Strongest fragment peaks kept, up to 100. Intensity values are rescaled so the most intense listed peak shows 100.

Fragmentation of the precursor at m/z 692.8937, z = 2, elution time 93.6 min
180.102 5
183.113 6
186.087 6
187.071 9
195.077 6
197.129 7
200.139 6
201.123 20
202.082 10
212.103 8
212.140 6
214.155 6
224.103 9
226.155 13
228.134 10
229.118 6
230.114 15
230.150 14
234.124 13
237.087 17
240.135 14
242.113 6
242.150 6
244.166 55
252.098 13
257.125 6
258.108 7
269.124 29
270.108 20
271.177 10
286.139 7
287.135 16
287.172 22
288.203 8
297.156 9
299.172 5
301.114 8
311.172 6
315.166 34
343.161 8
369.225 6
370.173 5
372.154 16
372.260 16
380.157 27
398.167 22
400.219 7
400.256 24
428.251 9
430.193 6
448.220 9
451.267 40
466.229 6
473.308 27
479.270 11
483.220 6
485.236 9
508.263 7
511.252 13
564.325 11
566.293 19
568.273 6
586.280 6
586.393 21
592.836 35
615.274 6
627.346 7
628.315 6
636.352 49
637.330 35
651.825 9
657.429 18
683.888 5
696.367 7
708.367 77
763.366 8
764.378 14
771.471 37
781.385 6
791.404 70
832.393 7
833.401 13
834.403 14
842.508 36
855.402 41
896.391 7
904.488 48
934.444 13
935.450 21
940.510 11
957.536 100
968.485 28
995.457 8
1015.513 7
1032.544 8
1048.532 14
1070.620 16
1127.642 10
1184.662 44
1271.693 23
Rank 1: LSGGIDANALTKPK
Match confidence: very strong
Competing matches: n/a
Elemental formula: C60H105N17O20; Calculated monoisotopic mass: 1383.7722 Da; Precursor mass error: +0.5 ppm; Share of listed intensity explained: 47%; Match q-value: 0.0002; Protein: Transcription termination factor Rho (rho, Q8KFQ8); Termini: one end was not made by the enzyme; Residues whose order the peaks leave open: P13-K14
Identified fragments: 244.17 y2, 372.26 y3, 473.31 y4, 586.39 y5, 657.43 y6, 771.47 y7, 842.51 y8, 957.54 y9, 479.27 y9^2, 1070.62 y10, 1127.64 y11, 564.33 y11^2, 1184.66 y12, 592.84 y12^2, 1271.69 y13, 636.35 y13^2, 201.12 b2, 315.17 b4, 428.25 b5, 226.16 y2-H2O, 940.51 y9-NH3, 627.35 y13-H2O^2, 183.11 b2-H2O, 240.14 b3-H2O, 297.16 b4-H2O, 781.39 b9-H2O, 230.15 a3, 287.17 a4, 400.26 a5, 683.89 p-H2O^2, 202.08 internal SGG, 228.13 internal GGI, 257.13 internal ANA, 286.14 internal GID, 299.17 internal NAL, 301.11 internal DAN, 343.16 internal GGID, 372.15 internal DANA, 400.22 internal NALT

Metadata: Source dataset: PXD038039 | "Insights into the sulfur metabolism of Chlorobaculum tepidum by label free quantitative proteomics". Source organism: Chlorobaculum tepidum TLS. Experimental condition: material: whole cell lysate; time: 20 hours post incubation. Digested with trypsin. Tandem mass spectra were obtained by HCD.